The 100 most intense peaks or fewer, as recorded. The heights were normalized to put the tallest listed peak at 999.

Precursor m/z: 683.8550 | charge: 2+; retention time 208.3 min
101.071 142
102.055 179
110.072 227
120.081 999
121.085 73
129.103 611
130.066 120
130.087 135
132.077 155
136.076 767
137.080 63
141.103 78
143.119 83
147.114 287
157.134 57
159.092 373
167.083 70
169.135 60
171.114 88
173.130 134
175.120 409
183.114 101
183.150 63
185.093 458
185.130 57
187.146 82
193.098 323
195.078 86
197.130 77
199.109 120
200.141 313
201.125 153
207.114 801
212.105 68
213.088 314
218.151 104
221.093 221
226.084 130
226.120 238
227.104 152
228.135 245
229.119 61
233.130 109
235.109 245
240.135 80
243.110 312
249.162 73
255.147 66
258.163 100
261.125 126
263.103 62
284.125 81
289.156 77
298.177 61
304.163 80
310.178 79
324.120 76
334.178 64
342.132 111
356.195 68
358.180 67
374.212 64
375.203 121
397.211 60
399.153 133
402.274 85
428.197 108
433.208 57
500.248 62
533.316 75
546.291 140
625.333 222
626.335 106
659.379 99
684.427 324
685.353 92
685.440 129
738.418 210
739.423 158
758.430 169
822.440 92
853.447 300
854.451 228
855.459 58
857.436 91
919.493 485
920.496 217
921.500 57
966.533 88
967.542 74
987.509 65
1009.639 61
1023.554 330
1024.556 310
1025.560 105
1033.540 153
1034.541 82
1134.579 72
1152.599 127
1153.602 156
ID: GYLNPYILEER
How sure: 0.99
Lower-ranked matches: none close
Modifications: none
Formula: C63H95N15O19
Error: +1.9 ppm
Matched intensity: 21%
Bonds covered: 9 of 10
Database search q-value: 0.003
Observed mass: 1365.695 Da
Termini: one end was not made by the enzyme
Peak labels: 102.06 -> Imm-E | 136.08 -> Imm-Y | 137.08 -> Imm-Y 13C | 175.12 -> y1 | 193.10 -> a2 | 221.09 -> b2 | 304.16 -> y2 | 334.18 -> b3 | 433.21 -> y3 | 546.29 -> y4 | 659.38 -> y5 | 822.44 -> y6 | 919.49 -> y7 | 920.50 -> y7 13C | 921.50 -> y7 13C2 | 1033.54 -> y8 | 1034.54 -> y8 13C

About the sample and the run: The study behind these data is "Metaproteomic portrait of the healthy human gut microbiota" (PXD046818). enzyme=trypsin. Mass spectrometer orbitrap, fragmentation HCD.